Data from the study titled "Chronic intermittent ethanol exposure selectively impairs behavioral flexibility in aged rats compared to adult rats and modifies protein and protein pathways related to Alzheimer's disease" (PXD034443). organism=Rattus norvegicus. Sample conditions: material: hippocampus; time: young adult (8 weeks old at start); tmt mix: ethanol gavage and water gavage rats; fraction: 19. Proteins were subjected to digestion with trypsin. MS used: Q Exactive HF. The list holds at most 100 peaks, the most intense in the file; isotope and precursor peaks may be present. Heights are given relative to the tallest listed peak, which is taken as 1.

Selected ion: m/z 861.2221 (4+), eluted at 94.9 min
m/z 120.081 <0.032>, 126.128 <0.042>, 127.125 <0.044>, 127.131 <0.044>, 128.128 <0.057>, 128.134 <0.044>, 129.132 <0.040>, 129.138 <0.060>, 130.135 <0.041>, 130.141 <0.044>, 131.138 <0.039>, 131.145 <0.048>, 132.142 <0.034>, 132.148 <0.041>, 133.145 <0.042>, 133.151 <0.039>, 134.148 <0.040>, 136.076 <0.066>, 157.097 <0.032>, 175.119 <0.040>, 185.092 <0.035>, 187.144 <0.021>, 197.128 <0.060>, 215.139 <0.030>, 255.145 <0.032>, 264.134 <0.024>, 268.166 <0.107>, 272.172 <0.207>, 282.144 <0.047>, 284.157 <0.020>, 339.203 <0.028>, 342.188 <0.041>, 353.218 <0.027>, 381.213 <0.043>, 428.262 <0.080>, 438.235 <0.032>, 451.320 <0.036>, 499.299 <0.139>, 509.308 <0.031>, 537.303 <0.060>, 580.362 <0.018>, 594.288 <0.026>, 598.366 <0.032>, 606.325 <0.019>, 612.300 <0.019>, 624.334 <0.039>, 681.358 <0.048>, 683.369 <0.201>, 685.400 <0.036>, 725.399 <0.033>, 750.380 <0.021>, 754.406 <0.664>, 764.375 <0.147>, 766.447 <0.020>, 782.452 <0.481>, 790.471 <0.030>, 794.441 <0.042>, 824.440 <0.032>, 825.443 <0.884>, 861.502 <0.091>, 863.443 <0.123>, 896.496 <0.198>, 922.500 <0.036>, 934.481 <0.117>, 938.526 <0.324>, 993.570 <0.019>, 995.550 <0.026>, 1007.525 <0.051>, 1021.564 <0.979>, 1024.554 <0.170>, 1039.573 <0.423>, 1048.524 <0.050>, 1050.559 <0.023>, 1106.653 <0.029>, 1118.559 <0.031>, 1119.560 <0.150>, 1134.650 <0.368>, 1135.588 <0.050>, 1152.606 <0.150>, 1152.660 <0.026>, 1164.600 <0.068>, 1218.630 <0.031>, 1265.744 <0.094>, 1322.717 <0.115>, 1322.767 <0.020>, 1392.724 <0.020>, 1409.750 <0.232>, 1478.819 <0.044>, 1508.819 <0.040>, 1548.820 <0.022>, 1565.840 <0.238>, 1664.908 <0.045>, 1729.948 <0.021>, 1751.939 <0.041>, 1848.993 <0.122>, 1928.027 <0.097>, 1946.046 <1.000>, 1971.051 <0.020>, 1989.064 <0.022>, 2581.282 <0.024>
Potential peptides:
* (tmtpro)-SGAYAALTLLGSSPPSVGVSGLQQNPSVAGVPR	0.99
PTMs: a TMTpro tag on the N-terminus; Precursor mass error: +0.1 ppm; Explained intensity: 84%; Cleavages seen: 26 of 32; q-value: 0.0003; Source protein: Rho guanine nucleotide exchange factor 11 (Arhgef11, A0A8I6A5B5); Residues: 128-160; Species: Rattus norvegicus; Order taken from the database: S1-Y4, G21-L22, G30-V31
Fragment ions: 126.128 -> reporter, 127.125 -> reporter, 127.131 -> reporter, 128.128 -> reporter, 128.134 -> reporter, 129.132 -> reporter, 129.138 -> reporter, 130.135 -> reporter, 130.141 -> reporter, 131.138 -> reporter, 131.145 -> reporter, 132.142 -> reporter, 132.148 -> reporter, 133.145 -> reporter, 133.151 -> reporter, 134.148 -> reporter, 136.076 -> immonium Y, 157.097 -> internal VG, 175.119 -> y1, 185.092 -> internal SP, 187.144 -> internal LT-CO, 197.128 -> internal VP, 215.139 -> internal LT, 255.145 -> y2-NH3, 264.134 -> internal SPP-H2O, 272.172 -> y2, 282.144 -> internal SPP, 381.213 -> internal PPSV, 428.262 -> y4, 438.235 -> internal PPSVG, 499.299 -> y5, 537.303 -> internal PPSVGV, 598.366 -> y6, 683.369 -> b4, 685.400 -> y7, 754.406 -> b5, 782.452 -> y8, 824.440 -> y17-NH3 2+, 825.443 -> b6, 896.496 -> y9, 938.526 -> b7, 1007.525 -> y10-NH3, 1021.564 -> b8-H2O, 1024.554 -> y10, 1039.573 -> b8, 1134.650 -> b9-H2O, 1135.588 -> y11-NH3, 1152.606 -> y11, 1152.660 -> b9, 1265.744 -> b10, 1322.717 -> y13, 1322.767 -> b11, 1392.724 -> y14-NH3, 1409.750 -> y14, 1478.819 -> b13-H2O, 1508.819 -> y15, 1548.820 -> y16-NH3, 1565.840 -> y16, 1664.908 -> y17, 1751.939 -> y18, 1848.993 -> y19, 1928.027 -> y20-H2O, 1946.046 -> y20